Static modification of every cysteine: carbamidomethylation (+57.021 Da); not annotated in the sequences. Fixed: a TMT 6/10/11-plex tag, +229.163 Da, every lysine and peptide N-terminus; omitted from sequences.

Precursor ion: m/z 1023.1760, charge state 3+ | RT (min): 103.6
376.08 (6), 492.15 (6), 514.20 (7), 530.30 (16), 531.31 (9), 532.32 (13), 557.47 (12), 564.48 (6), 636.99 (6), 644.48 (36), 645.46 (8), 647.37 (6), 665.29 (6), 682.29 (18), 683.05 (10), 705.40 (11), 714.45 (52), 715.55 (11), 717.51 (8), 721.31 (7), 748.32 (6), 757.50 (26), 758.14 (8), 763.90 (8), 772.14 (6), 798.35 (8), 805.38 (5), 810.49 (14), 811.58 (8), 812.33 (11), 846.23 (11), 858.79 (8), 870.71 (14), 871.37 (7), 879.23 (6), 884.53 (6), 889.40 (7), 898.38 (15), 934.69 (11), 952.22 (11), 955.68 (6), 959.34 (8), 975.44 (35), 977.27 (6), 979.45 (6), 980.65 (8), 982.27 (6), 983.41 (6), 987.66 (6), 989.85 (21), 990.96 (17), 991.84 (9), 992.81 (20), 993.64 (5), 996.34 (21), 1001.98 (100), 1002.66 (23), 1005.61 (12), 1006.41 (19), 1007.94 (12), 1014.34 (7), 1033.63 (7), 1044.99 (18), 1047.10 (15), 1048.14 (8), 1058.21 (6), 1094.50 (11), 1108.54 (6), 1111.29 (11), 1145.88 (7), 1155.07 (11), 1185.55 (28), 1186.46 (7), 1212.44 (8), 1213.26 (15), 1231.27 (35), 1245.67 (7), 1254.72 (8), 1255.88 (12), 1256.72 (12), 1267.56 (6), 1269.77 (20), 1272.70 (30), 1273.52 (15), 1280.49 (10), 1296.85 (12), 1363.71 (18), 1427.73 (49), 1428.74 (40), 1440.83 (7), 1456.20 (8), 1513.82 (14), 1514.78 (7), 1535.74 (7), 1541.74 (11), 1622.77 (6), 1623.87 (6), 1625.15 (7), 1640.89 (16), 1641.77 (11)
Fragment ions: 714.45 is y11++, 1427.73 is y11, 1428.74 is y11 13C, 644.48 is y4, 975.44 is b6, 1272.70 is b9, 1185.55 is b8, 1269.77 is b21++, 530.30 is y3, 1640.89 is b13, 1047.10 is y18++, 1296.85 is y22-H2O++, 557.47 is b3, 1155.07 is b19++, 1541.74 is b12, 1641.77 is b13 13C, 763.90 is y12++, 1254.72 is b9-H2O, 717.51 is b4, 645.46 is y4 13C, 1440.83 is b11, 1186.46 is b8 13C, 1108.54 is y8-H2O
Sequence: EVVCEEPLSPATVPGM(+15.99)HTEDNPGK
Match confidence: 99%
Other possibilities: none
Modifications: oxidation on M16
Chemical formula: C125[13C]8H213N31[15N]2O45S2
Mass error: +0.6 ppm
Intensity explained: 33%
Backbone bonds with an ion: 11 of 23
Organism: Homo sapiens
Precursor neutral mass: 3066.506 Da

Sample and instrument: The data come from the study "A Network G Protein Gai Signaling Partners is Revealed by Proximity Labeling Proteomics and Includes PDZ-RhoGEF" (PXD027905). Species sampled: Homo sapiens. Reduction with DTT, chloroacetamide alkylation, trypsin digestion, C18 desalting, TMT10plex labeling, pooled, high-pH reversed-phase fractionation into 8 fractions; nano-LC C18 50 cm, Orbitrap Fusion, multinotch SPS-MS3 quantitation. Enzyme used for proteolysis: trypsin. Acquisition: CID on Orbitrap Fusion. Expect fragment mass errors of up to 0.5 m/z.